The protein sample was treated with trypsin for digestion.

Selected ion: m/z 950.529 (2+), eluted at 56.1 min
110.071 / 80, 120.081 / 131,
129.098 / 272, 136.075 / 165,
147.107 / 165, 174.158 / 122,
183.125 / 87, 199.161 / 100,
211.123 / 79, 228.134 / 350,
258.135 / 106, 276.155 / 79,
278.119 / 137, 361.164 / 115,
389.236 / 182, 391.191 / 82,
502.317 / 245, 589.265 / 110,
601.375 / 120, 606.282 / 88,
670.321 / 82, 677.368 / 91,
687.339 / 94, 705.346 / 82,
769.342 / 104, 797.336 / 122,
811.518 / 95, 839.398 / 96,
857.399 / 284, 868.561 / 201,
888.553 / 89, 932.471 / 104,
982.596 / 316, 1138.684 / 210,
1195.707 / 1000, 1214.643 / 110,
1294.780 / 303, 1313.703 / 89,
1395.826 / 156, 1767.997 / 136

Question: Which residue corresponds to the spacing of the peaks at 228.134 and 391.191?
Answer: Spacing 163.057 -> tyrosine (Y), residue mass 163.063.

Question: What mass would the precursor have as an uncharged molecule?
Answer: First m/z − 1.00728, then × 2: 1899.043 Da.

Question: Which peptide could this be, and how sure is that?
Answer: LNYNTVGGVNGPLVILEK - 99%

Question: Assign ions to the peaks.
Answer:
136.08 immonium Y
228.13 b2
276.16 y2
389.24 y3
391.19 b3
502.32 y4
589.27 b5-NH3
606.28 b5
687.34 b6-H2O
705.35 b6
811.52 y7
868.56 y8
982.60 y9
1138.68 y11
1195.71 y12
1294.78 y13
1395.83 y14